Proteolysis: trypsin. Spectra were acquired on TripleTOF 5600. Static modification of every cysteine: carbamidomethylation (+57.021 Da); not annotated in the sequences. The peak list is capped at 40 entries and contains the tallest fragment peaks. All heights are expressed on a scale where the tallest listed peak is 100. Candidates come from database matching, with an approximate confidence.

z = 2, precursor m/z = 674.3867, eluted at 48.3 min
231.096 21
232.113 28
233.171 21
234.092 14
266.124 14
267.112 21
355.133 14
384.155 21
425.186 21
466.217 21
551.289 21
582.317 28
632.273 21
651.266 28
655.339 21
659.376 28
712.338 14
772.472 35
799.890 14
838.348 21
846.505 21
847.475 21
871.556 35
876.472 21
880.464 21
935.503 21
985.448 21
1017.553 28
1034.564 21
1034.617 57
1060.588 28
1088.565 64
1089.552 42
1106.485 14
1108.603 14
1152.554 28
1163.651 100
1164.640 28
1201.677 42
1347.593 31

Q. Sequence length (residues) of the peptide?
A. Residues: 11.

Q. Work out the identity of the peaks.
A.
659.376 → y_5
772.472 → y_6 +I
871.556 → y_7 +V
1034.617 → y_8 +Y
1163.651 → y_9 +E
582.317 → y_9++
1088.565 → b_9
1201.677 → b_10 +L
1017.553 → y_8-NH3
1060.588 → a_9

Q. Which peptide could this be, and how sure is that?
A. AIEYVIRNELK
Confidence: 98%

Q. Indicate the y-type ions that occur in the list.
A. y5, y6, y7, y8 and y9.

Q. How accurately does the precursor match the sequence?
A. Compared with the calculated m/z (674.3852), the error amounts to +2.3 ppm.

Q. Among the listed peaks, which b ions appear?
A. b9 and b10.

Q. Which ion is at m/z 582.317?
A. m/z 582.317, ion y_9++, the last 9 residues (EYVIRNELK), charge 2+.